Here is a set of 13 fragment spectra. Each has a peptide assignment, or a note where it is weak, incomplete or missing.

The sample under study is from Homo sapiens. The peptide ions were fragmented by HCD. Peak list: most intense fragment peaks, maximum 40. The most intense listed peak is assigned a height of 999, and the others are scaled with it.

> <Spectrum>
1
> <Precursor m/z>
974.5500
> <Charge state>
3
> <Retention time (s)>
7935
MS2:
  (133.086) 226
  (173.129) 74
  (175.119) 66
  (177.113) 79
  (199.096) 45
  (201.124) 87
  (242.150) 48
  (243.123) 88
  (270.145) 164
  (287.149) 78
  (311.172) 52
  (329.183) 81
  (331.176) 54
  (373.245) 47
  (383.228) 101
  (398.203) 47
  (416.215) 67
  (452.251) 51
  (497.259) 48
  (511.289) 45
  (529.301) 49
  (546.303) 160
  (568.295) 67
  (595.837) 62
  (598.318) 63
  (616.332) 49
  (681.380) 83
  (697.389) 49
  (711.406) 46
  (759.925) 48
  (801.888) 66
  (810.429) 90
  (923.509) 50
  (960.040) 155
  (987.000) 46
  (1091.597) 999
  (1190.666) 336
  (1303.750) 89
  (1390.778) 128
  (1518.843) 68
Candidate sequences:
1. (ac)-YVLLSEKKISSIQSIVPALEIANAHR | 0.90
Mass error: -3.6 ppm | Intensity explained: 67% | From protein: 60 kDa heat shock protein, mitochondrial (HSPD1, P10809)
Annotation:
| m/z | ion |
|---|---|
| 173.13 | internal-LS-CO |
| 175.12 | y1 |
| 201.12 | internal-LS |
| 242.15 | internal-IQ |
| 311.17 | internal-SIQ-H2O |
| 329.18 | internal-SIQ |
| 416.22 | internal-SSIQ |
| 497.26 | y4 |
| 546.30 | y10^2 |
| 568.30 | y5 |
| 595.84 | y11^2 |
| 681.38 | y6 |
| 759.93 | y14^2 |
| 810.43 | y7 |
| 923.51 | y8 |
| 960.04 | y18^2 |
| 1091.60 | y10 |
| 1190.67 | y11 |
| 1303.75 | y12 |
| 1390.78 | y13 |
| 1518.84 | y14 |

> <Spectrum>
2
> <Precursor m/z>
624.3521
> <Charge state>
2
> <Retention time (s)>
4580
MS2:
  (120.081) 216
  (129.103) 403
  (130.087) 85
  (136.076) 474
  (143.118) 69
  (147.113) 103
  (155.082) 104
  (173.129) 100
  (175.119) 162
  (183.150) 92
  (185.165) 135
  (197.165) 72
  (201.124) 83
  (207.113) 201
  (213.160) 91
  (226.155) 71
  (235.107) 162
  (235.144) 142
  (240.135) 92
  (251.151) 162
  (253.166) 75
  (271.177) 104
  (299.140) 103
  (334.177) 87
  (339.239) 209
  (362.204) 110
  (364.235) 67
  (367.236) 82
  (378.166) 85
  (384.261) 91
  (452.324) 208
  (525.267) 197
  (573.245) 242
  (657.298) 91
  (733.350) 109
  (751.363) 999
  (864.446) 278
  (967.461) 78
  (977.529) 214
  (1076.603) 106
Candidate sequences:
1. (carb)-KVLLPEYGGTK | 0.99
Mass error: -2.0 ppm | Intensity explained: 56% | From protein: 10 kDa heat shock protein, mitochondrial (HSPE1, P61604)
Annotation:
| m/z | ion |
|---|---|
| 129.10 | y1-H2O |
| 130.09 | y1-NH3 |
| 136.08 | imm(Y) |
| 147.11 | y1 |
| 185.17 | internal-VL-CO |
| 213.16 | internal-VL |
| 253.17 | b2-H2O |
| 271.18 | b2 |
| 362.20 | y4 |
| 367.24 | b3-NH3 |
| 384.26 | b3 |
| 525.27 | y5 |
| 733.35 | y7-H2O |
| 751.36 | y7 |
| 864.45 | y8 |
| 977.53 | y9 |
| 1076.60 | y10 |

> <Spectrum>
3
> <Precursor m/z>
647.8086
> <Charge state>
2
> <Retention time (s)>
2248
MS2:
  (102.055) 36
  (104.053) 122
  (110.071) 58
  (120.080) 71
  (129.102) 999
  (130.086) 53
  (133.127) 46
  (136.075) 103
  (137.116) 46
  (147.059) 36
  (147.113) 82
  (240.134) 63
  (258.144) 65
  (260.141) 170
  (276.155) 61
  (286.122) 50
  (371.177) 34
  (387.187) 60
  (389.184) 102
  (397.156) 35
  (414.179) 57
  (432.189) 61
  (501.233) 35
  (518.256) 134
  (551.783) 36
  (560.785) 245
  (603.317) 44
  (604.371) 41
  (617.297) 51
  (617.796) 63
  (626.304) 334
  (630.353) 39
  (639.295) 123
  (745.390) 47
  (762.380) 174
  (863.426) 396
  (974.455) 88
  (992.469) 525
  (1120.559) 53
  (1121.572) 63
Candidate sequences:
1. (carb)-MKETIMNQEK | 0.99
Mass error: -2.4 ppm | Intensity explained: 75% | From protein: Transcription factor BTF3 (BTF3, P20290)
Annotation:
| m/z | ion |
|---|---|
| 102.06 | imm(E) |
| 104.05 | imm(M) |
| 129.10 | y1-H2O |
| 130.09 | y1-NH3 |
| 147.06 | a1 |
| 147.11 | y1 |
| 258.14 | y2-H2O |
| 276.16 | y2 |
| 286.12 | b2-NH3 |
| 387.19 | y3-NH3 |
| 389.18 | b6^2 |
| 414.18 | b3-H2O |
| 432.19 | b3 |
| 501.23 | y4-NH3 |
| 518.26 | y4 |
| 551.78 | y9-H2O^2 |
| 560.79 | y9^2 |
| 639.30 | prec-NH3^2 |
| 762.38 | y6 |
| 863.43 | y7 |
| 974.46 | y8-H2O |
| 992.47 | y8 |
| 1120.56 | y9 |
| 1121.57 | y9 M+1 |

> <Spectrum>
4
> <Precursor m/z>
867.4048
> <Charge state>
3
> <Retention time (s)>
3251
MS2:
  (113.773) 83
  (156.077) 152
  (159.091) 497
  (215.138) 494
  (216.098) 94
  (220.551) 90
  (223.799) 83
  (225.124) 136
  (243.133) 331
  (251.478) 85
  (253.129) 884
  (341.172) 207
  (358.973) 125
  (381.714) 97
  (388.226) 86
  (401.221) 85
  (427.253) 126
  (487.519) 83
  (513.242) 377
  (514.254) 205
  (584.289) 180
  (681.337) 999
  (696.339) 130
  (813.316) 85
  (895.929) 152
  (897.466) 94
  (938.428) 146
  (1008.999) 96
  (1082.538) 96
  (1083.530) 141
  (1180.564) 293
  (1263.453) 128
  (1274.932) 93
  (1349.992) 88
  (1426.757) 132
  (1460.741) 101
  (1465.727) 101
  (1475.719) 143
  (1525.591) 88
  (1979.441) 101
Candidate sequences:
1. EIIQNGHEEEPLENTWPAPYPH | 0.90
Mass error: -2.1 ppm | Intensity explained: 56% | From protein: 3 beta-hydroxysteroid dehydrogenase/Delta 5-->4-isomerase type 1 (HSD3B1, P14060)
Annotation:
| m/z | ion |
|---|---|
| 156.08 | y1 |
| 159.09 | imm(W) |
| 215.14 | a2 |
| 216.10 | internal-NT |
| 225.12 | b2-H2O |
| 243.13 | b2 |
| 253.13 | y2 |
| 341.17 | y6^2 |
| 513.24 | y4 |
| 584.29 | y5 |
| 681.34 | y6 |

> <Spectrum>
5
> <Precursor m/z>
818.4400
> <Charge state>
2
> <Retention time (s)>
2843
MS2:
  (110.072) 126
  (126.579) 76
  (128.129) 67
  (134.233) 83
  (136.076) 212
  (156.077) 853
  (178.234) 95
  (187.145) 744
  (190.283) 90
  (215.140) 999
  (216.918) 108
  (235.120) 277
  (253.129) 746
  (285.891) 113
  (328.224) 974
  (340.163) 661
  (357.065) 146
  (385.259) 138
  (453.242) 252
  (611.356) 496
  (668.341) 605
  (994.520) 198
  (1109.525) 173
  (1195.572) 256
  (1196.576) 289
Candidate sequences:
1. TLLLGDNQLSQLSPH | 0.99
Mass error: +1.6 ppm | Intensity explained: 77% | From protein: Volume-regulated anion channel subunit LRRC8E (LRRC8E, Q6NSJ5)
Annotation:
| m/z | ion |
|---|---|
| 110.07 | imm(H) |
| 156.08 | y1 |
| 187.15 | a2 |
| 215.14 | b2 |
| 235.12 | y2-H2O |
| 253.13 | y2 |
| 328.22 | b3 |
| 340.16 | y3 |
| 453.24 | y4 |
| 668.34 | y6 |
| 1195.57 | y11 |
| 1196.58 | y11 M+1 |

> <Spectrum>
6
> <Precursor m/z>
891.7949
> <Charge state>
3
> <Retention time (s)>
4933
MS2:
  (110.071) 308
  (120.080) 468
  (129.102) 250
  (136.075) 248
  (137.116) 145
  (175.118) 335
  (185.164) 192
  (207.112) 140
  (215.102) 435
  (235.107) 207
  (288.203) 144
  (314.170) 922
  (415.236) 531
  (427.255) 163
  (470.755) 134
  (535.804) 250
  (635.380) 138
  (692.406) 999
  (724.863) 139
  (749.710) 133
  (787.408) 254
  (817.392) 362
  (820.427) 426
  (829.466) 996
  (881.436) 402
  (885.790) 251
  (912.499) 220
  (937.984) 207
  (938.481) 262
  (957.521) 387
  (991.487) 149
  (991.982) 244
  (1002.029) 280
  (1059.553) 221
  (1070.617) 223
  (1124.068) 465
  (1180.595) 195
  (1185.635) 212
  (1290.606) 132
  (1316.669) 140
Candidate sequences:
1. VDVIEDKLKGEMMDLQHGSLFLR | 0.99
Mass error: -1.4 ppm | Intensity explained: 87% | From protein: L-lactate dehydrogenase A chain (LDHA, P00338)
Annotation:
| m/z | ion |
|---|---|
| 110.07 | imm(H) |
| 120.08 | imm(F) |
| 175.12 | y1 |
| 215.10 | b2 |
| 288.20 | y2 |
| 314.17 | b3 |
| 415.24 | y7^2 |
| 427.26 | b4 |
| 470.76 | y8-NH3^2 |
| 535.80 | y9^2 |
| 635.38 | y5 |
| 692.41 | y6 |
| 787.41 | y20^3 |
| 817.39 | y14^2 |
| 820.43 | y21^3 |
| 829.47 | y7 |
| 881.44 | y15^2 |
| 885.79 | prec-H2O^3 |
| 912.50 | b8 |
| 937.98 | y16^2 |
| 938.48 | y16^2 M+1 |
| 957.52 | y8 |
| 991.49 | b17^2 |
| 991.98 | b17^2 M+1 |
| 1002.03 | y17^2 |
| 1059.55 | y18^2 |
| 1070.62 | y9 |
| 1124.07 | y19^2 |
| 1180.60 | y20^2 |
| 1185.64 | y10 |
| 1316.67 | y11 |

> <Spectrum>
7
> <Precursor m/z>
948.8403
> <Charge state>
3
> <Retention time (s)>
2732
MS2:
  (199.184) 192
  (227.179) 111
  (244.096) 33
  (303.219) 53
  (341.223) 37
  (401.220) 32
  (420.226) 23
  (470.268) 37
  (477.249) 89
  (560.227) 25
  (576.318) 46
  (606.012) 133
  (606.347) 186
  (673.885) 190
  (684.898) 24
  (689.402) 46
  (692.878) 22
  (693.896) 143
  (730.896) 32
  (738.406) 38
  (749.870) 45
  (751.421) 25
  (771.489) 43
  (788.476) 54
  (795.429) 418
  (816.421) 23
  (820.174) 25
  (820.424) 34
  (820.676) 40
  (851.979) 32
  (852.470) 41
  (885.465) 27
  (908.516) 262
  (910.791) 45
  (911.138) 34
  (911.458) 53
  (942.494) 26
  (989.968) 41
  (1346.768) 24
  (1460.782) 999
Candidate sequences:
1. VQKVLEDSDLKKSDIDEIVLVGGSTR as its M+1 isotope | 0.45
2. VQ(deam)KVLEDSDLKKSDIDEIVLVGGSTR | 0.15
Deamidation and a 13C precursor both add about 1 Da.
Annotation, taking the likeliest candidate:
| m/z | ion |
|---|---|
| 420.23 | y4 |
| 477.25 | y5 |
| 576.32 | y6 |
| 689.40 | y7 |
| 730.90 | y14^2 |
| 788.48 | y8 |
| 795.43 | b7-NH3 |
| 1460.78 | y14 |

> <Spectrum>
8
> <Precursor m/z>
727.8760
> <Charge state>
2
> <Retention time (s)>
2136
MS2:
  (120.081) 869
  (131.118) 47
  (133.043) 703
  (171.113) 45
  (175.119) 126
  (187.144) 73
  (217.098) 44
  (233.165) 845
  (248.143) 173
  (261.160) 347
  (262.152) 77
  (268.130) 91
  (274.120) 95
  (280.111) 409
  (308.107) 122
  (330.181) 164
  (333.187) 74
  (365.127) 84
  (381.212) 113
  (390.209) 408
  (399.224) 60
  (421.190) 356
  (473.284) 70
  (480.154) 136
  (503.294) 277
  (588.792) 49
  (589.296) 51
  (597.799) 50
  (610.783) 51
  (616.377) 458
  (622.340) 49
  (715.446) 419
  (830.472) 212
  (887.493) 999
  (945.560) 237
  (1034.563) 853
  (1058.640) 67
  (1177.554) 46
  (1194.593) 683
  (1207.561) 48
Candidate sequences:
1. FLC(cam)FGDVLLGASR | 0.99
Mass error: -0.9 ppm | Intensity explained: 87% | From protein: Abnormal spindle-like microcephaly-associated protein (ASPM, Q8IZT6)
Annotation:
| m/z | ion |
|---|---|
| 120.08 | imm(F) |
| 133.04 | imm(C(cam)) |
| 171.11 | internal-LG |
| 175.12 | y1 |
| 233.17 | a2 |
| 261.16 | b2 |
| 262.15 | y2 |
| 274.12 | internal-LC(cam) |
| 280.11 | internal-C(cam)F-CO |
| 308.11 | internal-C(cam)F |
| 333.19 | y3 |
| 365.13 | internal-C(cam)FG |
| 390.21 | y4 |
| 421.19 | b3 |
| 480.15 | internal-C(cam)FGD |
| 503.29 | y5 |
| 588.79 | y11-H2O^2 |
| 589.30 | y11-H2O^2 M+1 |
| 597.80 | y11^2 |
| 616.38 | y6 |
| 715.45 | y7 |
| 830.47 | y8 |
| 887.49 | y9 |
| 1034.56 | y10 |
| 1194.59 | y11 |

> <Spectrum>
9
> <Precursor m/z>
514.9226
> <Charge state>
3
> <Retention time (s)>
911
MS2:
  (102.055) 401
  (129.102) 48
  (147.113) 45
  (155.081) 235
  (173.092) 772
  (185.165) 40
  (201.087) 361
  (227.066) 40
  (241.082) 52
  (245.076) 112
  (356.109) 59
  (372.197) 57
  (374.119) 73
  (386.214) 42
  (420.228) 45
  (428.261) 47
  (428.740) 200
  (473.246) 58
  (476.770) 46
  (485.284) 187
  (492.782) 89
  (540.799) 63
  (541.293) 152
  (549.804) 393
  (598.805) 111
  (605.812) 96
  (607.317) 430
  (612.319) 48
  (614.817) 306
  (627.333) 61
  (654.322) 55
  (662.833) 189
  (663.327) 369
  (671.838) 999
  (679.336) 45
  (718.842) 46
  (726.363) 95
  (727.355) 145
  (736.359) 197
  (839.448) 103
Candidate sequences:
1. AEEDEILNRSPRN | 0.99
Mass error: +1.7 ppm | Intensity explained: 83% | From protein: Calnexin (CANX, P27824)
Annotation:
| m/z | ion |
|---|---|
| 102.06 | imm(E) |
| 173.09 | a2 |
| 201.09 | b2 |
| 227.07 | internal-ED-H2O |
| 245.08 | internal-ED |
| 356.11 | internal-EED-H2O |
| 372.20 | y6^2 |
| 374.12 | internal-EED |
| 386.21 | y3 |
| 420.23 | y7-NH3^2 |
| 428.74 | y7^2 |
| 473.25 | y4 |
| 476.77 | y8-NH3^2 |
| 485.28 | y8^2 |
| 540.80 | y9-H2O^2 |
| 541.29 | y9-NH3^2 |
| 549.80 | y9^2 |
| 598.81 | y10-NH3^2 |
| 607.32 | y10^2 |
| 612.32 | y5-NH3 |
| 662.83 | y11-H2O^2 |
| 663.33 | y11-NH3^2 |
| 671.84 | y11^2 |
| 726.36 | y6-NH3 |
| 727.36 | y12-H2O^2 |
| 736.36 | y12^2 |
| 839.45 | y7-NH3 |

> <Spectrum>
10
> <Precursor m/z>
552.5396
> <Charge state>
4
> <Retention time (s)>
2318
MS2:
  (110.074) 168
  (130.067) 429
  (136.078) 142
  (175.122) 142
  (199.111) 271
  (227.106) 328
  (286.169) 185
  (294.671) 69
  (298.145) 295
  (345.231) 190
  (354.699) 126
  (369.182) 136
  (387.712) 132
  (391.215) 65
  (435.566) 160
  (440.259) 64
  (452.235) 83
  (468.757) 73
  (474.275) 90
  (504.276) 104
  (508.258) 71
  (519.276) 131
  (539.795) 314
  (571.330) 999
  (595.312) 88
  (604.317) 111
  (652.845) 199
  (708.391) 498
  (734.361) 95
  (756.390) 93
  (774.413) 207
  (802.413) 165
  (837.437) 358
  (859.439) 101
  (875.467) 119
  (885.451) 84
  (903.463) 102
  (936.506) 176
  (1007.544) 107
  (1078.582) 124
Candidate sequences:
1. YVKAGPWTPEAAVEHPEAVR | 0.99
Mass error: +5.5 ppm | Intensity explained: 73% | From protein: Betaine--homocysteine S-methyltransferase 1 (BHMT, Q93088)
Annotation:
| m/z | ion |
|---|---|
| 110.07 | imm(H) |
| 136.08 | imm(Y) |
| 175.12 | y1 |
| 199.11 | internal-TP |
| 227.11 | internal-PE |
| 286.17 | y5^2 |
| 298.15 | internal-PEA |
| 345.23 | y3 |
| 354.70 | y6^2 |
| 369.18 | internal-PEAA |
| 435.57 | y12^3 |
| 468.76 | y8^2 |
| 474.28 | y4 |
| 504.28 | y9^2 |
| 539.80 | y10^2 |
| 571.33 | y5 |
| 595.31 | y11-H2O^2 |
| 604.32 | y11^2 |
| 652.85 | y12^2 |
| 708.39 | y6 |
| 837.44 | y7 |
| 936.51 | y8 |
| 1007.54 | y9 |
| 1078.58 | y10 |

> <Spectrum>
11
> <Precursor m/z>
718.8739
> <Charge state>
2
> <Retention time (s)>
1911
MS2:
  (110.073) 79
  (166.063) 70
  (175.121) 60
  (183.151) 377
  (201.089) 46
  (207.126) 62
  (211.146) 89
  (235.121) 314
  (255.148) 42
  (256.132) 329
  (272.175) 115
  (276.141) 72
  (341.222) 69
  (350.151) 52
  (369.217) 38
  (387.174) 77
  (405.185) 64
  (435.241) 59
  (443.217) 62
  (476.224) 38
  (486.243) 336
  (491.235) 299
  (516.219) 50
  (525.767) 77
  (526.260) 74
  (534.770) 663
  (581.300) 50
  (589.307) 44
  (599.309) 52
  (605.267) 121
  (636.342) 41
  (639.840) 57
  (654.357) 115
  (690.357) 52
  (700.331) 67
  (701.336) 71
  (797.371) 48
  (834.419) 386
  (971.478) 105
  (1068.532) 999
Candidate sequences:
1. SAPIPHDGNLYPR | 0.99
Mass error: +8.6 ppm | Intensity explained: 75% | From protein: Syntenin-1 (SDCBP, O00560)
Annotation:
| m/z | ion |
|---|---|
| 110.07 | imm(H) |
| 175.12 | y1 |
| 183.15 | internal-PI-CO |
| 207.13 | internal-PH-CO |
| 211.15 | internal-PI |
| 235.12 | internal-PH |
| 255.15 | y2-NH3 |
| 256.13 | b3 |
| 272.18 | y2 |
| 341.22 | a4 |
| 350.15 | internal-PHD |
| 369.22 | b4 |
| 435.24 | y3 |
| 486.24 | y8^2 |
| 525.77 | y9-H2O^2 |
| 526.26 | y9-NH3^2 |
| 534.77 | y9^2 |
| 639.84 | y11^2 |
| 834.42 | y7 |
| 971.48 | y8 |
| 1068.53 | y9 |

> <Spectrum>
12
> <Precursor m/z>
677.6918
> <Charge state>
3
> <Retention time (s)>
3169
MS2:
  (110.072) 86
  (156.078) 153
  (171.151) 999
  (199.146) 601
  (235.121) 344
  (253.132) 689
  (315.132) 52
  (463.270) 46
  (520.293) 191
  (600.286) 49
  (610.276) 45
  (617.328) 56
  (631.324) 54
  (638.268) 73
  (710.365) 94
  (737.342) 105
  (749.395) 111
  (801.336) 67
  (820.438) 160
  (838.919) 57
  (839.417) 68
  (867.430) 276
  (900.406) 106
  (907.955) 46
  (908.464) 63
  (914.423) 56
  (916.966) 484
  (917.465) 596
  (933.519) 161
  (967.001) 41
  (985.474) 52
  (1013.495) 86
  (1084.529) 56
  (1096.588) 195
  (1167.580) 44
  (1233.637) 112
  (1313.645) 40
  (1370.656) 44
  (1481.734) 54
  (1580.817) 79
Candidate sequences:
1. VVVGGAEWHYIATQGPLPH | 0.99
Mass error: +8.0 ppm | Intensity explained: 85% | From protein: Tyrosine-protein phosphatase non-receptor type 14 (PTPN14, Q15678)
Annotation:
| m/z | ion |
|---|---|
| 110.07 | imm(H) |
| 156.08 | y1 |
| 171.15 | a2 |
| 199.15 | b2 |
| 235.12 | y2-H2O |
| 253.13 | y2 |
| 315.13 | internal-GGAE |
| 463.27 | y4 |
| 520.29 | y5 |
| 617.33 | y11^2 |
| 631.32 | y6-NH3 |
| 710.37 | y12^2 |
| 749.40 | y7 |
| 820.44 | y8 |
| 838.92 | y15^2 |
| 839.42 | y15^2 M+1 |
| 867.43 | y16^2 |
| 907.96 | y17-H2O^2 |
| 908.46 | y17-H2O^2 M+1 |
| 916.97 | y17^2 |
| 917.47 | b9-H2O |
| 933.52 | y9 |
| 1096.59 | y10 |
| 1233.64 | y11 |

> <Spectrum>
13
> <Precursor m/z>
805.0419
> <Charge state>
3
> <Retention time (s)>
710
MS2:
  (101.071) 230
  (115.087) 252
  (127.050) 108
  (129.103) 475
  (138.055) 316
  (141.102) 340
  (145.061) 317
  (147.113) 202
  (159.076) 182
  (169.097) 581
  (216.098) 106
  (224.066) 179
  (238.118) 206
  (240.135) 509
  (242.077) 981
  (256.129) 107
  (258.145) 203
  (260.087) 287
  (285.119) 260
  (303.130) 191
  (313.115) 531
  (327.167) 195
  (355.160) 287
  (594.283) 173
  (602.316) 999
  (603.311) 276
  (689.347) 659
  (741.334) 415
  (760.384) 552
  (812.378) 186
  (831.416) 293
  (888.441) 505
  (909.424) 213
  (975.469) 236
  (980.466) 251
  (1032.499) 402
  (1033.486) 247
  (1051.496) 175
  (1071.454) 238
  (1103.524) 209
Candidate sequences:
1. N(deam)GSAPAADKEEPAAAGSGAASPSAAEK | 0.90
Mass error: -0.1 ppm | Intensity explained: 75% | From protein: Myristoylated alanine-rich C-kinase substrate (MARCKS, P29966)
Annotation:
| m/z | ion |
|---|---|
| 129.10 | y1-H2O |
| 141.10 | internal-AP-CO |
| 145.06 | a2 |
| 147.11 | y1 |
| 159.08 | internal-SA |
| 169.10 | internal-AP |
| 216.10 | internal-GSA |
| 238.12 | internal-SAP-H2O |
| 240.14 | internal-APA |
| 242.08 | b3-H2O |
| 256.13 | internal-SAP |
| 258.15 | y2-H2O |
| 260.09 | b3 |
| 313.12 | b4-H2O |
| 327.17 | internal-SAPA |
| 355.16 | internal-PAAD |
| 602.32 | y6 |
| 689.35 | y7 |
| 760.38 | y8 |
| 831.42 | y9 |
| 888.44 | y10 |
| 975.47 | y11 |
| 1032.50 | y12 |
| 1033.49 | y23-NH3^2 |
| 1071.45 | b11 |
| 1103.52 | y13 |